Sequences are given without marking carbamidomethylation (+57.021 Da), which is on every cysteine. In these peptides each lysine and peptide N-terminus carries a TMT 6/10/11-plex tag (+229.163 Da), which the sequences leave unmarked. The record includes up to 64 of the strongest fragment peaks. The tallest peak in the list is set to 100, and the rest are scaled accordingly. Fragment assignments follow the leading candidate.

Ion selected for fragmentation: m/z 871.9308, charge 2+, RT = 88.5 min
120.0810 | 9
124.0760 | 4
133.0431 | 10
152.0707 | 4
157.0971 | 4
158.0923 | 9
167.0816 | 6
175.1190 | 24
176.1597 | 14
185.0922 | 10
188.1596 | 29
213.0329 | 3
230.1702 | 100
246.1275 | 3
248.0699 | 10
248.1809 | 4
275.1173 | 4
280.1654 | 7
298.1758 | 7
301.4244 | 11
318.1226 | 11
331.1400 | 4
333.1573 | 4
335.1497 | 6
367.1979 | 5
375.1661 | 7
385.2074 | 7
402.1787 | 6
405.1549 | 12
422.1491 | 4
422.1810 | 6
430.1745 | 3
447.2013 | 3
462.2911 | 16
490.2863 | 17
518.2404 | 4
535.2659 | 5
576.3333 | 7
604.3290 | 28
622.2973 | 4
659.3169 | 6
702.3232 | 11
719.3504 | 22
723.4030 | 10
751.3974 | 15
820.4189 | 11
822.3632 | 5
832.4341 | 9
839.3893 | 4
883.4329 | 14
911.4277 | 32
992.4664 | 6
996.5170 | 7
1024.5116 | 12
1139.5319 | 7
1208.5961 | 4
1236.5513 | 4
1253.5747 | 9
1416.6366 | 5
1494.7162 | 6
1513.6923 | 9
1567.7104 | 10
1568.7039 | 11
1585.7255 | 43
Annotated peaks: 175.12 is y1, 335.15 is y2, 422.18 is y3, 535.27 is y4, 622.30 is y5, 719.35 is y6, 832.43 is y7, 992.47 is y8, 1139.53 is y9, 1253.57 is y10, 1416.64 is y11, 490.29 is b2, 604.33 is b3, 751.40 is b4, 911.43 is b5, 1024.51 is b6, 1208.60 is b8, 158.09 is y1-17, 318.12 is y2-17, 405.15 is y3-17, 518.24 is y4-17, 702.32 is y6-17, 1236.55 is y10-17, 462.29 is a2, 576.33 is a3, 723.40 is a4, 883.43 is a5, 996.52 is a6, 157.10 is internal-PS-28, 167.08 is internal-PS-18, 185.09 is internal-PS, 248.07 is internal-SC, 280.17 is internal-LPS-18, 298.18 is internal-LPS, 385.21 is internal-PSLS, 422.15 is internal-NFC, 120.08 is Imm-F, 133.04 is Imm-C(cam), 230.17 is intact tag
Peptide call: PYNFCLPSLSCR
Chance of being right: 99%
Backbone bonds with an ion: 11 of 11
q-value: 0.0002
Observed mass: 1741.847 Da

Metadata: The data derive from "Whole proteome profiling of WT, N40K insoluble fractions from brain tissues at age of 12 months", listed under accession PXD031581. Organism of origin: Mus musculus. Experimental condition: run type: fraction series; material: hippocampus; time: 12 months of age; extract: RIPA-insoluble fraction (8 M urea, 2% SDS); tmt mix: wild type and N40K transgenic; fraction: 28. Protease: trypsin. Run on Q Exactive HF, fragmented with HCD.